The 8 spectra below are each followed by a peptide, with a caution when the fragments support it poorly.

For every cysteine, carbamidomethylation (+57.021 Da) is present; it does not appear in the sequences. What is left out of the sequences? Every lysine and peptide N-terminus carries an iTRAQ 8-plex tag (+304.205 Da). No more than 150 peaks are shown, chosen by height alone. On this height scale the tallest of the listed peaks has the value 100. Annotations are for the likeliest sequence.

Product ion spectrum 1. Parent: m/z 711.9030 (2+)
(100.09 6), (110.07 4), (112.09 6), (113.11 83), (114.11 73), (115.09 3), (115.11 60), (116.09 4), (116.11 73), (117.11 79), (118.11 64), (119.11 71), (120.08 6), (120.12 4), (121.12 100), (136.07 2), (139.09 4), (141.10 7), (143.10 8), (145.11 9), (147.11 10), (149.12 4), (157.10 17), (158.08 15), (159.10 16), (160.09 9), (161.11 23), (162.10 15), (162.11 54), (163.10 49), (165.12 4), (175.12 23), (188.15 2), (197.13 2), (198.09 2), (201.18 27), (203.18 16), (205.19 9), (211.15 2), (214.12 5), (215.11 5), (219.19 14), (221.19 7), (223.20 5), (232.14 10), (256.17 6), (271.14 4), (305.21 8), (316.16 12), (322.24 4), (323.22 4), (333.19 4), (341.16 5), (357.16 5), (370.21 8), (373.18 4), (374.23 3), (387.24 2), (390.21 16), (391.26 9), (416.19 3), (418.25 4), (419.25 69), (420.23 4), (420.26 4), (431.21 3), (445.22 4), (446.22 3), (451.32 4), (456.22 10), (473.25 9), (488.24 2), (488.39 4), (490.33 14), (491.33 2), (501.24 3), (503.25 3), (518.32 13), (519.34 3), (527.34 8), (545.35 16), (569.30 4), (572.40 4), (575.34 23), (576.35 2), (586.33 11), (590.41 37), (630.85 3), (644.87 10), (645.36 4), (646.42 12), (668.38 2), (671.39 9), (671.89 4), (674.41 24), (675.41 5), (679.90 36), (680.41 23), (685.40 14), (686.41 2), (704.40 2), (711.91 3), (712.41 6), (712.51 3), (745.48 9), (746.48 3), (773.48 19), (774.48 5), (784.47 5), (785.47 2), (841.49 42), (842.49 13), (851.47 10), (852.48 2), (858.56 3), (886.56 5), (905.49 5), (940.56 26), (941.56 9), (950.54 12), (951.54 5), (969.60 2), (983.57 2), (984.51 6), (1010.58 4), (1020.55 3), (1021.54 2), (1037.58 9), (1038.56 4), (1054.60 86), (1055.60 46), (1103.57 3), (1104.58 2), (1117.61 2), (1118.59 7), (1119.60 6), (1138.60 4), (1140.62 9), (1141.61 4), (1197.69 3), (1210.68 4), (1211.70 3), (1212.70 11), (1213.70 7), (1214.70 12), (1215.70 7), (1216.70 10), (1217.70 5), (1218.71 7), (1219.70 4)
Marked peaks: 112.09 is R-17 immonium, 113.11 is reporter ion, 114.11 is reporter ion, 115.11 is reporter ion, 116.11 is reporter ion, 117.11 is reporter ion, 118.11 is reporter ion, 119.11 is reporter ion, 120.12 is reporter ion, 121.12 is reporter ion, 175.12 is y1, 215.11 is y2-17, 232.14 is y2, 256.17 is internal-VGV, 305.21 is intact tag, 316.16 is y3-17, 333.19 is y3, 373.18 is y4-17, 390.21 is y4, 391.26 is a1, 419.25 is b1, 420.26 is b1 iso1, 473.25 is y5-64, 490.33 is a2, 491.33 is a2 iso1, 518.32 is b2, 575.34 is b3, 586.33 is y6-64, 646.42 is a4, 674.41 is b4, 675.41 is b4 iso1, 679.90 is parent-64^2+, 680.41 is parent-64^2+ iso1, 685.40 is y7-64, 686.41 is y7-64 iso1, 711.91 is parent^2+, 745.48 is a5, 746.48 is a5 iso1, 773.48 is b5, 774.48 is b5 iso1, 784.47 is y8-64, 785.47 is y8-64 iso1, 841.49 is y9-64, 842.49 is y9-64 iso1, 886.56 is b6, 905.49 is y9, 940.56 is y10-64, 941.56 is y10-64 iso1, 969.60 is b7-64
Leading candidate: NVGVVLM[Oxidation]GTGR (0.99)
Source protein: ATP synthase subunit alpha, chloroplastic (atpA, A0T0F1); Peptide ends: one end was not made by the enzyme; Order not fixed by the main ion series: none

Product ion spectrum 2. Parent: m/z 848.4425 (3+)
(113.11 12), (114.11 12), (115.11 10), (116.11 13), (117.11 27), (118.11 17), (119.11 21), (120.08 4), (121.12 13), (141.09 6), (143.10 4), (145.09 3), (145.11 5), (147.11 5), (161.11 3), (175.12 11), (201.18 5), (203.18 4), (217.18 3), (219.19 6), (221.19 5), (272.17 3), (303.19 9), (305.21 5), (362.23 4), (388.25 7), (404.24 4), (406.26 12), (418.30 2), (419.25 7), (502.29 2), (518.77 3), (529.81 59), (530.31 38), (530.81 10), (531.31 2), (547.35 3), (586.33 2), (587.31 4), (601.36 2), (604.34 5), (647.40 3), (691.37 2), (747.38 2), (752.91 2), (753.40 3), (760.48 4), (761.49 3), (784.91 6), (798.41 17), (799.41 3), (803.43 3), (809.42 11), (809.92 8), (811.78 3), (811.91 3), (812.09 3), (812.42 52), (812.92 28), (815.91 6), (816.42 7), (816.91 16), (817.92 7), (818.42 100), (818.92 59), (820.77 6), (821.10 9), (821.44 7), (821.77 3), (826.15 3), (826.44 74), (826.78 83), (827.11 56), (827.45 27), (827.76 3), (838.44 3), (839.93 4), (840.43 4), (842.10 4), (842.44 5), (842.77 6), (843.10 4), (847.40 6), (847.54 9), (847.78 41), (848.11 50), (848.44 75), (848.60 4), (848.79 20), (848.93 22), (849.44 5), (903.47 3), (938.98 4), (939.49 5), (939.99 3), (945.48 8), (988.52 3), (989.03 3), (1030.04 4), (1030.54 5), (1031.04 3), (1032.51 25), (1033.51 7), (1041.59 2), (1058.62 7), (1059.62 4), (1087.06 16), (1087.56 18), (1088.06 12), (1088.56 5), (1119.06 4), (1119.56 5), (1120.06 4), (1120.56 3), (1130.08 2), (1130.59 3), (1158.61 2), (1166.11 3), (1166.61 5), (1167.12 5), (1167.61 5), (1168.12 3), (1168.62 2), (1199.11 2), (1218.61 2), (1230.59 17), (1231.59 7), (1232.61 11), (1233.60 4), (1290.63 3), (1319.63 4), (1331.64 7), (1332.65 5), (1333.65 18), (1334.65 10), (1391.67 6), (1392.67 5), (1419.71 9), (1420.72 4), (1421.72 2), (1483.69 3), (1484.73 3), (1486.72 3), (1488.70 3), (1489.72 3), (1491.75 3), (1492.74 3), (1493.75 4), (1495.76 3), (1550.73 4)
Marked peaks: 113.11 is reporter ion, 114.11 is reporter ion, 115.11 is reporter ion, 116.11 is reporter ion, 117.11 is reporter ion, 118.11 is reporter ion, 119.11 is reporter ion, 121.12 is reporter ion, 175.12 is y1, 272.17 is y2, 305.21 is intact tag, 419.25 is b1, 529.81 is y9^2+, 530.31 is y9^2+ iso1, 530.81 is y9^2+ iso2, 531.31 is y9^2+ iso3, 587.31 is y10^2+, 601.36 is b3-64, 753.40 is y13^2+, 826.44 is parent-64^3+, 826.78 is parent-64^3+ iso1, 827.11 is parent-64^3+ iso2, 827.45 is parent-64^3+ iso3, 842.10 is parent-17^3+, 842.44 is parent-17^3+ iso1, 842.77 is parent-17^3+ iso2, 843.10 is parent-17^3+ iso3, 847.78 is parent^3+, 848.11 is parent^3+ iso1, 903.47 is y16^2+, 938.98 is y17^2+, 988.52 is y18^2+, 989.03 is y18^2+ iso1, 1041.59 is y9-17, 1058.62 is y9, 1059.62 is y9 iso1, 1419.71 is b11-64, 1420.72 is b11-64 iso1, 1421.72 is b11-64 iso2, 1483.69 is b11
Leading candidate: NM[Oxidation]VATQAAFNDGPTVLRYPR with an M+2 precursor (0.70); none of these (0.30)

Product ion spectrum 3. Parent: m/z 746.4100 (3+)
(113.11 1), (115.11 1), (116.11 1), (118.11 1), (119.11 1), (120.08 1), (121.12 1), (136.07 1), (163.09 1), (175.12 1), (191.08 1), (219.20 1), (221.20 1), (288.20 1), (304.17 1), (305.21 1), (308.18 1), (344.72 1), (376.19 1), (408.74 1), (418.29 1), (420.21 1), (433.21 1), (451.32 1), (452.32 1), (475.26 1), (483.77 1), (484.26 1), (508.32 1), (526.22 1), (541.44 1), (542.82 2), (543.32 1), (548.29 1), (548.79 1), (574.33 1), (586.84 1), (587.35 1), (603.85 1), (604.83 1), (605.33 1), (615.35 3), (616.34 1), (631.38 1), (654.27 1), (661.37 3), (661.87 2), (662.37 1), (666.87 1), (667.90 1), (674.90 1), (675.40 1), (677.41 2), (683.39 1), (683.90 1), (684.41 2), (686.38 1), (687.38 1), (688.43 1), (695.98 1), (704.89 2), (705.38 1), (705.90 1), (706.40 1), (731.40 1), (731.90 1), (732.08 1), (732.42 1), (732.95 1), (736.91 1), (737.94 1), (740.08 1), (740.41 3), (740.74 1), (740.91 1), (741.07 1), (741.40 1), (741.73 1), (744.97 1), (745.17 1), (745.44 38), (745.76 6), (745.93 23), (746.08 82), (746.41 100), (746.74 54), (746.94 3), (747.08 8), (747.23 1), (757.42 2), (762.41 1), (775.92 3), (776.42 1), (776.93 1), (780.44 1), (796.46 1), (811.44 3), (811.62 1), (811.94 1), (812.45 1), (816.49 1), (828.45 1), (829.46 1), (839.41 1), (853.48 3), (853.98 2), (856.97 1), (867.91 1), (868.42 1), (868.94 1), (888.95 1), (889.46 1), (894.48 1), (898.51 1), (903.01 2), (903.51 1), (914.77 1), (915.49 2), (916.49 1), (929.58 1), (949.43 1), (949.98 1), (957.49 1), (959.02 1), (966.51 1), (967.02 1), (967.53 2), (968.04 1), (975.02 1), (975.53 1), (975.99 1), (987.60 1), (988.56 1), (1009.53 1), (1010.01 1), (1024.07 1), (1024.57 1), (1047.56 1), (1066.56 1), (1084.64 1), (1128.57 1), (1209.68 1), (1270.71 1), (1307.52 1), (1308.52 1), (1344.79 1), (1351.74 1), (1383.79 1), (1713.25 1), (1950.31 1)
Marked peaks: 113.11 is reporter ion, 115.11 is reporter ion, 116.11 is reporter ion, 118.11 is reporter ion, 119.11 is reporter ion, 121.12 is reporter ion, 136.07 is Y immonium, 175.12 is y1, 288.20 is y2, 308.18 is y5^2+, 344.72 is b3^2+, 418.29 is b1, 475.26 is b5-17^2+, 483.77 is b5^2+, 548.29 is b6^2+, 548.79 is b6^2+ iso1, 604.83 is b7^2+, 605.33 is b7^2+ iso1, 615.35 is y5, 661.37 is b8^2+, 661.87 is b8^2+ iso1, 662.37 is b8^2+ iso2, 686.38 is y6, 687.38 is y6 iso1, 688.43 is b3, 704.89 is b9^2+, 731.40 is b10-18^2+, 731.90 is b10-18^2+ iso1, 740.08 is parent-18^3+, 740.41 is b10^2+, 740.91 is b10^2+ iso1, 741.40 is b10^2+ iso2, 746.08 is parent^3+, 746.41 is parent^3+ iso1, 746.74 is parent^3+ iso2, 747.08 is parent^3+ iso3, 757.42 is y7, 775.92 is b11^2+, 811.44 is b12^2+, 811.94 is b12^2+ iso1, 812.45 is b12^2+ iso2, 828.45 is y8, 829.46 is y8 iso1, 915.49 is y9, 916.49 is y9 iso1, 966.51 is b15-17^2+, 975.02 is b15^2+, 975.53 is b15^2+ iso1, 1270.71 is y12
Leading candidate: LNRYDELLSAAAPTELR with an M+1 precursor (0.99)
Source protein: ABC transporter domain-containing protein (PHATRDRAFT_41857, B7FUW2); Order not fixed by the main ion series: N2-R3, Y4-D5, P13-E15

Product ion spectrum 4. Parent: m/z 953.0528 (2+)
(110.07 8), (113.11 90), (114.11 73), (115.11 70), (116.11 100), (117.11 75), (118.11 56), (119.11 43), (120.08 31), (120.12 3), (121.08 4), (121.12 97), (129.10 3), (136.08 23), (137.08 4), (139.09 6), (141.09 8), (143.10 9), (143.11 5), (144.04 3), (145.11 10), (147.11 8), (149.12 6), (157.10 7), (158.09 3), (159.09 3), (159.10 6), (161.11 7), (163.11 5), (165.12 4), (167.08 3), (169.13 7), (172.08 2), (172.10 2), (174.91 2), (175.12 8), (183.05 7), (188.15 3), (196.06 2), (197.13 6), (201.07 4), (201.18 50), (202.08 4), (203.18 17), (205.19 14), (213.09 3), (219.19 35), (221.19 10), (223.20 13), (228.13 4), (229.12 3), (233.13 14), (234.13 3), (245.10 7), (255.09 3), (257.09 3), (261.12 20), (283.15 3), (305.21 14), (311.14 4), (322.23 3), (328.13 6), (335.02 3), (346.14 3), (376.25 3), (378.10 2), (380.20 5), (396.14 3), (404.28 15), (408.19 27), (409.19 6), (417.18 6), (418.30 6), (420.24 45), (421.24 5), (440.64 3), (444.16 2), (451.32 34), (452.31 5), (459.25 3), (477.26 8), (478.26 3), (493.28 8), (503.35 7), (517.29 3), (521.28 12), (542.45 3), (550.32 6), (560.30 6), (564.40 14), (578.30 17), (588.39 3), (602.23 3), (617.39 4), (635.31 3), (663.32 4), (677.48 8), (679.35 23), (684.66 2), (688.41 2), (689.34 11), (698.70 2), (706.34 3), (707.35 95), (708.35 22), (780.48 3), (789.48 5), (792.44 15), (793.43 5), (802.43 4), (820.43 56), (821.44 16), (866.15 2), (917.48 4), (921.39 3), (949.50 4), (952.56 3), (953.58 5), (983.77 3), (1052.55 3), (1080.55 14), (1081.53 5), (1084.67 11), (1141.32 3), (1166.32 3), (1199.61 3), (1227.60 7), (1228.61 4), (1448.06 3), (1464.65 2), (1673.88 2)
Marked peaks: 113.11 is reporter ion, 114.11 is reporter ion, 115.11 is reporter ion, 116.11 is reporter ion, 117.11 is reporter ion, 118.11 is reporter ion, 119.11 is reporter ion, 121.12 is reporter ion, 136.08 is Y immonium, 137.08 is Y immonium iso1, 305.21 is intact tag, 408.19 is internal-PYF, 420.24 is b1, 421.24 is b1 iso1, 451.32 is y1, 459.25 is b2-18, 477.26 is b2, 478.26 is b2 iso1, 521.28 is internal-IPYF, 550.32 is a3, 560.30 is b3-18, 564.40 is y2, 578.30 is b3, 677.48 is y3, 679.35 is a4, 689.34 is b4-18, 707.35 is b4, 708.35 is b4 iso1, 792.44 is a5, 802.43 is b5-18, 820.43 is b5, 821.44 is b5 iso1, 917.48 is b6, 1052.55 is a7, 1080.55 is b7, 1084.67 is y6, 1227.60 is b8, 1228.61 is b8 iso1
Leading candidate: DGTEIPYFIIK with an M+1 precursor (0.99)
Source protein: Prolyl endopeptidase (PTTT1_LOCUS8870, A0A8J9S1I5); Order not fixed by the main ion series: none

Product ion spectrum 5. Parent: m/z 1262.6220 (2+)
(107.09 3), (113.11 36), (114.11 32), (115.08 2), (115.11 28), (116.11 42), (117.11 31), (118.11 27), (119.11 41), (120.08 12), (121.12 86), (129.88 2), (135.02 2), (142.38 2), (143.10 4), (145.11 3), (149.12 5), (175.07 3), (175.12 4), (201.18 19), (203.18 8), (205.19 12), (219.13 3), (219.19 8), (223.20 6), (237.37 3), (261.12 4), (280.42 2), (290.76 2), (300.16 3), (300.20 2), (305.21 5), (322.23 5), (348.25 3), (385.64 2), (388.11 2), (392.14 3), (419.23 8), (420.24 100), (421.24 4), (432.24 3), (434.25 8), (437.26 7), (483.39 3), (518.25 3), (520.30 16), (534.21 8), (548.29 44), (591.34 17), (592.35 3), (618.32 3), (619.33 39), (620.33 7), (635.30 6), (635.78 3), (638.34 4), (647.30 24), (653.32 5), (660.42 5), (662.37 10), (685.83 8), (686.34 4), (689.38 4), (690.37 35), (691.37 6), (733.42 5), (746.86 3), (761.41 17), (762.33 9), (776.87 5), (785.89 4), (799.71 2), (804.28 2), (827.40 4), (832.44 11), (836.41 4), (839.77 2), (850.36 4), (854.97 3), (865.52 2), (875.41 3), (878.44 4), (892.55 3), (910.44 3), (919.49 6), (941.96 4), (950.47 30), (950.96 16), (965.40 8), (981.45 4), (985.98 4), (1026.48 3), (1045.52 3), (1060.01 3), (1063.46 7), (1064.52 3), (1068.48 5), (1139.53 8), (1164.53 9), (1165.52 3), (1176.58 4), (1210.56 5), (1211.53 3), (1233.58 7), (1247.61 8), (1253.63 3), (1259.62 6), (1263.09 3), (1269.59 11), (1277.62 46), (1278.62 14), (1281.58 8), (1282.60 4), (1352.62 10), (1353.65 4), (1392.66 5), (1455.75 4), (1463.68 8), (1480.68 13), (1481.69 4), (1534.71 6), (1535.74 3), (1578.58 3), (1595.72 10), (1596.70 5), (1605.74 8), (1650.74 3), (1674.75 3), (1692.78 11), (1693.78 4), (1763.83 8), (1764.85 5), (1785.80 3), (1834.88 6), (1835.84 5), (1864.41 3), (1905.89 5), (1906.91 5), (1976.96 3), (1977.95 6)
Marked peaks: 113.11 is reporter ion, 114.11 is reporter ion, 115.11 is reporter ion, 116.11 is reporter ion, 117.11 is reporter ion, 118.11 is reporter ion, 119.11 is reporter ion, 121.12 is reporter ion, 175.07 is internal-SS, 219.13 is y2, 420.24 is b1, 421.24 is b1 iso1, 520.30 is a2, 548.29 is b2, 591.34 is a3, 592.35 is a3 iso1, 619.33 is b3, 620.33 is b3 iso1, 662.37 is a4, 690.37 is b4, 691.37 is b4 iso1, 761.41 is b5, 762.33 is y7, 832.44 is b6, 875.41 is y8, 919.49 is b7, 1063.46 is y10, 1176.58 is y11, 1247.61 is b11, 1253.63 is parent-18^2+, 1259.62 is y12-18, 1277.62 is y12, 1278.62 is y12 iso1, 1392.66 is y13, 1463.68 is y14, 1534.71 is y15, 1605.74 is y16, 1674.75 is y17-18, 1692.78 is y17, 1693.78 is y17 iso1, 1763.83 is y18, 1834.88 is y19, 1905.89 is y20, 1906.91 is y20 iso1, 1976.96 is y21, 1977.95 is y21 iso1
Leading candidate: DQAAAASAAADTISTLDAFTSSL + a sodium ion in place of a proton (+21.982 Da) (site open) (0.90)
Source protein: Uncharacterized protein (PTTT1_LOCUS10776, A0A8J9S4S7)

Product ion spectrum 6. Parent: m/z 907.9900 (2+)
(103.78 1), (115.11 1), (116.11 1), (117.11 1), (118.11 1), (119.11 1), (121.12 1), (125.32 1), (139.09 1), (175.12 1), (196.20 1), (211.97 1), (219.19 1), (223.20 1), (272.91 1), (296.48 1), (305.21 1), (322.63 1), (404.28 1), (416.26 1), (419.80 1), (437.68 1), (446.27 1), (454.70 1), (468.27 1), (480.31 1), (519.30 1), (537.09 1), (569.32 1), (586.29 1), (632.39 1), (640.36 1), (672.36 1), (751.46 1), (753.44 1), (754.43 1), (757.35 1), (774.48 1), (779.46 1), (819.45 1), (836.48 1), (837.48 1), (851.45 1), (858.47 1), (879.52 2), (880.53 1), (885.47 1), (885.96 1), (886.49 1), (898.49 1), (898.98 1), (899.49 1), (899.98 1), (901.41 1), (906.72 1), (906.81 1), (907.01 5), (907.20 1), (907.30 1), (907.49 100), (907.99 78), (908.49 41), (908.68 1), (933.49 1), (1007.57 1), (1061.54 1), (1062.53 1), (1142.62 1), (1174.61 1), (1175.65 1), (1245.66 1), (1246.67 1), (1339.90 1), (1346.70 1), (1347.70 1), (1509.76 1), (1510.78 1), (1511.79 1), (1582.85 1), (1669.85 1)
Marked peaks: 115.11 is reporter ion, 116.11 is reporter ion, 117.11 is reporter ion, 118.11 is reporter ion, 119.11 is reporter ion, 121.12 is reporter ion, 175.12 is y1, 446.27 is y4, 468.27 is b1, 569.32 is b2, 640.36 is b3, 672.36 is y6, 753.44 is b4, 819.45 is y7, 898.49 is parent-18^2+, 898.98 is parent-17^2+, 899.49 is parent-17^2+ iso1, 907.49 is parent^2+, 907.99 is parent^2+ iso1, 908.49 is parent^2+ iso2, 933.49 is y8, 1061.54 is y10, 1142.62 is b8, 1174.61 is y11, 1245.66 is y12, 1246.67 is y12 iso1, 1346.70 is y13, 1347.70 is y13 iso1
Leading candidate: YTALGANFPETVAR with an M+1 precursor (0.99)
Source protein: pyruvate carboxylase (PYC2, B7GA98); Order not fixed by the main ion series: G5-A6, P9-E10, T11-A13

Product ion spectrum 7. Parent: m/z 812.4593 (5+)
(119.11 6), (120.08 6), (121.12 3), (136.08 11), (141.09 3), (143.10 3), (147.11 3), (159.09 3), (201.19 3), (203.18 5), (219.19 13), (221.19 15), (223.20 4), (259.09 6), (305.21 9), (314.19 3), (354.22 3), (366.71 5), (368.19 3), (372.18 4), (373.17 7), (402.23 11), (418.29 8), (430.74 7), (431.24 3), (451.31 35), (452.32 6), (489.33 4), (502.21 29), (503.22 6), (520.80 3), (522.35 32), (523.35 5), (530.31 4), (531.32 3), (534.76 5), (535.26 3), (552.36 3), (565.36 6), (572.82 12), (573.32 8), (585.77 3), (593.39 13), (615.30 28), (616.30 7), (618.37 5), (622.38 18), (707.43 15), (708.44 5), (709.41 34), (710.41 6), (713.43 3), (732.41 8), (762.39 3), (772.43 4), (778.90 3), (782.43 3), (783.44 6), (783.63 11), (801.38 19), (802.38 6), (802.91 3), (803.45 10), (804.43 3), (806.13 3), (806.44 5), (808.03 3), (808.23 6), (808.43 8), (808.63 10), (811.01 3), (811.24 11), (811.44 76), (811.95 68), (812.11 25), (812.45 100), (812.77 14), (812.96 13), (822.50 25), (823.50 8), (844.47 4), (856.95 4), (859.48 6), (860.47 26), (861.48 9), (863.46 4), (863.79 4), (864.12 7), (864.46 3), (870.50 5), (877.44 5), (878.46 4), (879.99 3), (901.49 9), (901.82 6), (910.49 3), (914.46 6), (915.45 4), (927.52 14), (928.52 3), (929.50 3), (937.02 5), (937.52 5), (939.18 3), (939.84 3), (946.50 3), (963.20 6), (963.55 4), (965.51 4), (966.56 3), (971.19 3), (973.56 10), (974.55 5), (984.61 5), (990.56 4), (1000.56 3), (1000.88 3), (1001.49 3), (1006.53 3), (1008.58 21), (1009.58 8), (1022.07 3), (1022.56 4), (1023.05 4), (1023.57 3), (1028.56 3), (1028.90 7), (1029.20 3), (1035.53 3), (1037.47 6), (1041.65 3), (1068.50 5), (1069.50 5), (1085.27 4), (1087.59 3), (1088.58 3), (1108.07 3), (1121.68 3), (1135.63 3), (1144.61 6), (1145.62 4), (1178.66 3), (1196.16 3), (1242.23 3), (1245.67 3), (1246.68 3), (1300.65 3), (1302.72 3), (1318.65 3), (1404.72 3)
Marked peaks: 119.11 is reporter ion, 121.12 is reporter ion, 136.08 is Y immonium, 305.21 is intact tag, 354.22 is y4^2+, 368.19 is internal-NGPV, 418.29 is b1, 451.31 is y1, 452.32 is y1 iso1, 489.33 is b2, 520.80 is y7^2+, 522.35 is y2, 523.35 is y2 iso1, 593.39 is y3, 618.37 is b3, 707.43 is y4, 708.44 is y4 iso1, 732.41 is b4, 778.90 is y11-17^2+, 803.45 is b5, 860.47 is b6, 861.48 is b6 iso1, 870.50 is y5, 910.49 is y6-17, 915.45 is y13^2+, 927.52 is y6, 928.52 is y6 iso1, 939.18 is y19^3+, 973.56 is b7, 974.55 is b7 iso1, 990.56 is y21^3+, 1028.56 is y22^3+, 1028.90 is y22^3+ iso1, 1085.27 is y24^3+, 1087.59 is b8, 1144.61 is b9, 1145.62 is b9 iso1, 1242.23 is b18^2+, 1245.67 is y16^2+
Leading candidate: IAENAGINGPVIIEKVQQQEFEIGYNAAK with an M+2 precursor (0.90)
Source protein: Chaperonin GroEL, chloroplastic (groEL, A0T0H6); Order not fixed by the main ion series: V11-I13, E14-V16, Q19-E22

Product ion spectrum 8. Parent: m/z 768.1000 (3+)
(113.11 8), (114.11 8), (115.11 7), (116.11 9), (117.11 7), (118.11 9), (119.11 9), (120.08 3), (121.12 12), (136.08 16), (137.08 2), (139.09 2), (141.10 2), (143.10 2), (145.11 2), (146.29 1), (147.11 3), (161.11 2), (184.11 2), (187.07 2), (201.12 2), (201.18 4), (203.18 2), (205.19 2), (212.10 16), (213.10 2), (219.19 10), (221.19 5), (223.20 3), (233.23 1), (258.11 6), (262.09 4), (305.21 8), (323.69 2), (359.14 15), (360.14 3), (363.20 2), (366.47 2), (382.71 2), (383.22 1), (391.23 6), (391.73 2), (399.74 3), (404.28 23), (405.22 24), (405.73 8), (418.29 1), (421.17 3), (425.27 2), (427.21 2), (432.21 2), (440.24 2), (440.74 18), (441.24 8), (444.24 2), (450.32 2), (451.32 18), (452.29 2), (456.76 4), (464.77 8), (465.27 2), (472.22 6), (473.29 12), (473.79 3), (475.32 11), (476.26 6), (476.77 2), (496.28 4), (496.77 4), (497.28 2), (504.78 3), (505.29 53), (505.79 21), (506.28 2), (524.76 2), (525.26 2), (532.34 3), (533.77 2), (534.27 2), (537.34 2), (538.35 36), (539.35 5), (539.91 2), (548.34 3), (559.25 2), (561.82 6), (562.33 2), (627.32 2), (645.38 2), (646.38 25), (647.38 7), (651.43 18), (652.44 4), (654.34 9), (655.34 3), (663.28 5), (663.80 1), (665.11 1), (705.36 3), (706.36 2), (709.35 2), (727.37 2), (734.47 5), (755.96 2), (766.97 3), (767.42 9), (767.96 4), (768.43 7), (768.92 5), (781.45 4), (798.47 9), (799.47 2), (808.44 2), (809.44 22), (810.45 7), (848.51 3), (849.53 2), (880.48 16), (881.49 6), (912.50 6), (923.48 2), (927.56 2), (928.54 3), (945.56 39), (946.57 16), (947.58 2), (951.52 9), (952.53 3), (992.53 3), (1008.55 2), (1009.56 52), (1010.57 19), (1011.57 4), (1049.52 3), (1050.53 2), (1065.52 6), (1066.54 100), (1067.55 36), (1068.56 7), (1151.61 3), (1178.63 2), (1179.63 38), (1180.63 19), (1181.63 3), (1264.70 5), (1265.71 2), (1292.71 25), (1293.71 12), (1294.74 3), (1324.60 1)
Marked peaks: 113.11 is reporter ion, 114.11 is reporter ion, 115.11 is reporter ion, 116.11 is reporter ion, 117.11 is reporter ion, 118.11 is reporter ion, 119.11 is reporter ion, 121.12 is reporter ion, 136.08 is Y immonium, 137.08 is Y immonium iso1, 184.11 is internal-PN-28, 187.07 is internal-AD, 201.12 is internal-LS, 212.10 is internal-PN, 213.10 is internal-PN iso1, 258.11 is internal-AAD, 262.09 is internal-NM[Oxidation], 305.21 is intact tag, 359.14 is internal-PNM[Oxidation], 360.14 is internal-PNM[Oxidation] iso1, 399.74 is y4^2+, 404.28 is b1, 421.17 is internal-YAAD, 451.32 is y1, 456.76 is y5^2+, 472.22 is internal-LPNM[Oxidation], 473.29 is y6-64^2+, 473.79 is y6-64^2+ iso1, 475.32 is b2, 496.28 is y6-18^2+, 496.77 is y6-17^2+, 505.29 is y6^2+, 505.79 is y6^2+ iso1, 506.28 is y6^2+ iso2, 532.34 is b3, 538.35 is y2, 539.35 is y2 iso1, 559.25 is internal-PNM[Oxidation]LS, 561.82 is y7^2+, 646.38 is b4, 647.38 is b4 iso1, 651.43 is y3, 734.47 is y4-64, 781.45 is y4-17, 798.47 is y4, 799.47 is y4 iso1, 809.44 is b5, 810.45 is b5 iso1, 848.51 is y5-64, 880.48 is b6, 881.49 is b6 iso1, 912.50 is y5, 945.56 is y6-64, 946.57 is y6-64 iso1, 947.58 is y6-64 iso2, 951.52 is b7, 952.53 is b7 iso1, 992.53 is y6-17, 1009.56 is y6, 1010.57 is y6 iso1, 1011.57 is y6 iso2, 1049.52 is b8-17, 1066.54 is b8, 1067.55 is b8 iso1, 1068.56 is b8 iso2, 1179.63 is b9, 1180.63 is b9 iso1, 1181.63 is b9 iso2, 1292.71 is b10, 1293.71 is b10 iso1
Leading candidate: VAGNYAADLLPNM[Oxidation]LSK with an M+1 precursor (0.99)
Source protein: Branched-chain amino acid aminotransferase (PHATRDRAFT_50793, B7FTZ3); Order not fixed by the main ion series: none

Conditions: organism=Phaeodactylum tricornutum. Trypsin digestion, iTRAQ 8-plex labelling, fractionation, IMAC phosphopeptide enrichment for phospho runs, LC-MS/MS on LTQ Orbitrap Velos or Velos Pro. The digest was prepared with trypsin. Acquired on LTQ Orbitrap Velos.